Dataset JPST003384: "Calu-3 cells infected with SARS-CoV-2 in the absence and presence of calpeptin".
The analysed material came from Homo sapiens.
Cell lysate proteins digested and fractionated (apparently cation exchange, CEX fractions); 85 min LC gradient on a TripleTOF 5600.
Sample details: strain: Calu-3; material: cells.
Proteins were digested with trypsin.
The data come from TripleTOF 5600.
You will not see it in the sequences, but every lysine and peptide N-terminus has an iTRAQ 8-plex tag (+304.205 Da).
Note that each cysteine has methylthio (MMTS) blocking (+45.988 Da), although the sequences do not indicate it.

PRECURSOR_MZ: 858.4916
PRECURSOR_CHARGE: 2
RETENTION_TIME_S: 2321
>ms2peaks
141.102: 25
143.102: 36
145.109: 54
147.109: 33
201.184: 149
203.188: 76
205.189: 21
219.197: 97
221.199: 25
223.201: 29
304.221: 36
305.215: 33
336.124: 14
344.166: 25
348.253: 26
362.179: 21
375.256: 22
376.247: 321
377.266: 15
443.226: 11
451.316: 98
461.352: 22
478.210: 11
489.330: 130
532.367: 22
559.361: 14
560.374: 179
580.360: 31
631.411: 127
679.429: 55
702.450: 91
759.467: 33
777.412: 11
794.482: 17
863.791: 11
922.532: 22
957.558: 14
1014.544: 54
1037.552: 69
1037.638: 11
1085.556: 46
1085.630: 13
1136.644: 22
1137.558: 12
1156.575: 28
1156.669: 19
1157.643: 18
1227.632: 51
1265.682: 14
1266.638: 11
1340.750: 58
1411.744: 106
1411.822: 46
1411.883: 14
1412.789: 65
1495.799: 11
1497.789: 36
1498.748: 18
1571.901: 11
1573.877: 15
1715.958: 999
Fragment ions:
451.316	y1 +K
580.360	y2 +E
679.429	y3 +V
1014.544	y6 +GYD
1227.632	y9 +AAA
1340.750	y10 +L
376.247	b1 +A
489.330	b2 +L
560.374	b3 +A
631.411	b4 +A
702.450	b5 +A
759.467	b6 +G
922.532	b7 +Y
1037.552	b8 +D
1136.644	b9 +V
1265.682	b10 +E
348.253	a1
532.367	a3
305.215	whole tag
Proposed sequence: ALAAAGYDVEK
Conf.: 99%
PTMs: only the fixed ones
Mass error: -1.7 ppm
Backbone bonds with an ion: 10 of 10
Observed mass: 1714.969 Da
Residues the ladder does not order: none